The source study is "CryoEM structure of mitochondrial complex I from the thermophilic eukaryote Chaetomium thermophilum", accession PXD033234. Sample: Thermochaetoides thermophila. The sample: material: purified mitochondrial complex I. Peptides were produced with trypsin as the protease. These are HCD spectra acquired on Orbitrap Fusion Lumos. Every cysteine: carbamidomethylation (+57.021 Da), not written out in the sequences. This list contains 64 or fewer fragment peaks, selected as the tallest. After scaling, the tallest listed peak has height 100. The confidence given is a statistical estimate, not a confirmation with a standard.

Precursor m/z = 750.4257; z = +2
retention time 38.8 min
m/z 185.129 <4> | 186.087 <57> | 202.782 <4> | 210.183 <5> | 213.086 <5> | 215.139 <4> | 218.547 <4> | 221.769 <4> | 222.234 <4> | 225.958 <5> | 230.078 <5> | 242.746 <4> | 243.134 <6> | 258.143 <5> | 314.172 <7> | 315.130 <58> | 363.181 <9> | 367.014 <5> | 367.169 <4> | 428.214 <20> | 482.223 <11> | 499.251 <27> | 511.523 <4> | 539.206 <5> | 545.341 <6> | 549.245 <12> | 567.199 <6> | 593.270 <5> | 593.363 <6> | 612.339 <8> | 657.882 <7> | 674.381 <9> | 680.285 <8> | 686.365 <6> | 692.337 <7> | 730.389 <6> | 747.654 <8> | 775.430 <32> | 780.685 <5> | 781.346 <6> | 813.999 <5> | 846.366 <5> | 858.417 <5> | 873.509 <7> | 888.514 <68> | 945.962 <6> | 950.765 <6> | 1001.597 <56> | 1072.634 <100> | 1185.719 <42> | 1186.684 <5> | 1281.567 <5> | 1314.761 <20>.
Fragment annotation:
* 545.341 = y4
* 674.381 = y5 +E
* 775.430 = y6 +T
* 888.514 = y7 +L
* 1001.597 = y8 +I
* 1072.634 = y9 +A
* 1185.719 = y10 +I
* 593.363 = y10++
* 1314.761 = y11 +E
* 657.882 = y11++
* 186.087 = b2 +NA
* 315.130 = b3 +E
* 428.214 = b4 +I
* 499.251 = b5 +A
* 612.339 = b6 +I
* 258.143 = y2-H2O
* 482.223 = b5-NH3
* 185.129 = int(IA)
* 215.139 = int(LT)
* 243.134 = int(EI)
* 314.172 = int(AEI)
Candidate: NAEIAILTERLEK, 99%
Chemical formula: C65H114N18O22
Calculated monoisotopic mass: 1498.8355 Da
Share of listed intensity explained: 75%
Cleavages seen: 8 of 12
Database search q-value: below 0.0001
Protein match: GRIP domain-containing protein (CTHT_0011310, G0S0U9)
Protein's organism: Chaetomium thermophilum
Precursor neutral mass: 1498.837 Da